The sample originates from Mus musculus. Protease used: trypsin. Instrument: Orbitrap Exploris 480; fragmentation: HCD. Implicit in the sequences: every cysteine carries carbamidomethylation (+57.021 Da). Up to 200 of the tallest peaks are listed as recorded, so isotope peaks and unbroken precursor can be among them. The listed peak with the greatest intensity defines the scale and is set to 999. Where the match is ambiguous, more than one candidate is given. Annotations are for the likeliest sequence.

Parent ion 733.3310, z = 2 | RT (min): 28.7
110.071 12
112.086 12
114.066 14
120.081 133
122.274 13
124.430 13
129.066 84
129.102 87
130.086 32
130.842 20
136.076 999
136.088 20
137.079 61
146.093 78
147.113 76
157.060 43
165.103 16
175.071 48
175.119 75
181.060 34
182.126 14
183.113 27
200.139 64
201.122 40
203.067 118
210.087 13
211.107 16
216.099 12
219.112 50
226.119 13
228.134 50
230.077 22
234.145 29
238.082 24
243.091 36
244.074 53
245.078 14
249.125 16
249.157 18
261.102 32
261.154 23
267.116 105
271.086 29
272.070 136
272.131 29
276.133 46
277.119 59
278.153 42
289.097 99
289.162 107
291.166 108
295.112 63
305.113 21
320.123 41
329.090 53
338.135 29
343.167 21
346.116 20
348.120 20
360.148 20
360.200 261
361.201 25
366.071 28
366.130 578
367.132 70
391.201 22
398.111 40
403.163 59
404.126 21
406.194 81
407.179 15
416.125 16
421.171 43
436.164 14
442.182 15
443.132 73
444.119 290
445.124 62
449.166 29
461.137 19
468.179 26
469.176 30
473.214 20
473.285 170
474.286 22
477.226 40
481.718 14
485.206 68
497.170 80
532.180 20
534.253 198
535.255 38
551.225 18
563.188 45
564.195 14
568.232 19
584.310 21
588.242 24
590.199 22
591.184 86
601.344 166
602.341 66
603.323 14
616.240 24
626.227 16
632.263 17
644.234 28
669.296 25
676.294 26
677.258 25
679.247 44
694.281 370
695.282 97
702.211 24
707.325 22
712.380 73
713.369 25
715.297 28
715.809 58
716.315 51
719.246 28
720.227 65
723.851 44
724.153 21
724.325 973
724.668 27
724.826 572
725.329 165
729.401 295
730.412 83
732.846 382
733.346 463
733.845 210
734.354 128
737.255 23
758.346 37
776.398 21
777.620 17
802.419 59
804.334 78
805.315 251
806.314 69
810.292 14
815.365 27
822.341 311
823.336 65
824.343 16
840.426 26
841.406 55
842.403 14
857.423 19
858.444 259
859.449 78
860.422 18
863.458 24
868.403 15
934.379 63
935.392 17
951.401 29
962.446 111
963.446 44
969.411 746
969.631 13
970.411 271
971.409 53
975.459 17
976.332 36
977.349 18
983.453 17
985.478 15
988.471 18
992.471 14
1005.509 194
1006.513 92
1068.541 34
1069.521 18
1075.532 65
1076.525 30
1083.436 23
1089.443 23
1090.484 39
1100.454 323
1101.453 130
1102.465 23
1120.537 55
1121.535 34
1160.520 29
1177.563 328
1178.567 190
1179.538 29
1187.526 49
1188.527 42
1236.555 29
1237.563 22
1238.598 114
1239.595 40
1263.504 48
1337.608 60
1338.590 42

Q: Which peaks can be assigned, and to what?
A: 175.119 y1, 289.162 y2, 360.200 y3, 473.285 y4, 601.344 y5, 729.401 y6, 858.444 y7, 1005.509 y8, 1120.537 y9, 1177.563 y10, 669.296 y11(2+), 289.097 b2, 346.116 b3, 737.255 b6, 584.310 y5-17, 712.380 y6-17, 840.426 y7-18, 271.086 b2-18, 272.070 b2-17, 329.090 b3-17, 443.132 b4-18, 444.119 b4-17, 590.199 b5-18, 591.184 b5-17, 719.246 b6-18, 720.227 b6-17, 1089.443 b9-17, 261.102 a2, 724.325 precursor-18(2+), 320.123 int(GDF), 449.166 int(GDFE), 112.086 R-17 immonium, 120.081 F immonium, 361.201 y3 M+1, 445.124 b4-17 M+1, 474.286 y4 M+1, 724.826 precursor-18(2+) M+1, 725.329 precursor-18(2+) M+2, 859.449 y7 M+1, 1006.513 y8 M+1, 1121.535 y9 M+1, 1178.567 y10 M+1

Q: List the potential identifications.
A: QCGDFEQQLANR
Estimated confidence: 0.99
Likely also present: SDYMFQCGADGSK (2+), giving 147.113 y1, 203.067 b2, 234.145 y2, 291.166 y3, 366.130 b3, 406.194 y4, 497.170 b4, 534.253 y6, 694.281 y7, 822.341 y8, 969.411 y9, 1100.454 y10